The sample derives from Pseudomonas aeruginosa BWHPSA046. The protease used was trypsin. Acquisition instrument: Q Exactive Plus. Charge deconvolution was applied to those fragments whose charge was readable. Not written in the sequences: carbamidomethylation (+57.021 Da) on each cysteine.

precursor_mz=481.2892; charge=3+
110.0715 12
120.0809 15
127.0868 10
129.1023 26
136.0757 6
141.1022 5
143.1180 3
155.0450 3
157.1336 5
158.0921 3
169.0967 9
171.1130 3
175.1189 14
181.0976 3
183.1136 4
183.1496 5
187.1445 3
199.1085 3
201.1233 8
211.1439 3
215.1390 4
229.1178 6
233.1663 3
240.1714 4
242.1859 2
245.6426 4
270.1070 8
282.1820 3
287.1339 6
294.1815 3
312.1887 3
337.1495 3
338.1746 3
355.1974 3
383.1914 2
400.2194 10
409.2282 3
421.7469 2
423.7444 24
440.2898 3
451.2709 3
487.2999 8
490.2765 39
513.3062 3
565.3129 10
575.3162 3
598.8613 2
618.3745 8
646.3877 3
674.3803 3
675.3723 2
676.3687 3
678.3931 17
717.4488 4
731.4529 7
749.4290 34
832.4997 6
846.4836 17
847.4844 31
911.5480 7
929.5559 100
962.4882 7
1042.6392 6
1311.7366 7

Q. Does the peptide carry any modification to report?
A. Yes. Modification entry: carbamylation on K3.

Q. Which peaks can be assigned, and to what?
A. 929.5559 [y8]; 490.2765 [y4]; 120.0809 [imm(F)]; 175.1189 [y1]; 400.2194 [b3]; 169.0967 [int. PA]; 201.1233 [a2]; 618.3745 [y5]; 1311.7366 [y11-NH3]; 731.4529 [y6]; 911.5480 [y8-H2O]; 1042.6392 [y9]; 287.1339 [int. DK[Carbamyl]]; 832.4997 [y7]; 229.1178 [b2]; 183.1496 [int. IP-CO]; 141.1022 [int. PA-CO]; 215.1390 [int. TL]; 245.6426 [y4 2+]; 211.1439 [int. IP]; 158.0921 [y1-NH3]; 187.1445 [int. TL-CO]; 513.3062 [b4]; 181.0976 [int. PT-H2O]; 440.2898 [int. PTLK]; 312.1887 [int. IPT]; 199.1085 [int. PT]; 294.1815 [int. IPT-H2O]; 171.1130 [int. PT-CO]; 242.1859 [int. LK]; 383.1914 [b3-NH3]; 598.8613 [y10-NH3 2+]

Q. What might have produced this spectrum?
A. LDK[Carbamyl]IPTLKPAFR, probability 0.90

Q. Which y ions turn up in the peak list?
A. y1, y4, y5, y6, y7, y8 and y9.

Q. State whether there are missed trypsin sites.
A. None.

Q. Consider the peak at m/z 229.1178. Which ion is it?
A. The m/z 229.1178 peak is b2, meaning the first 2 residues (LD), charge 1+.

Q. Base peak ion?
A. The ion at m/z 929.5559 is y8, corresponding to the last 8 residues (PTLKPAFR), charge 1+.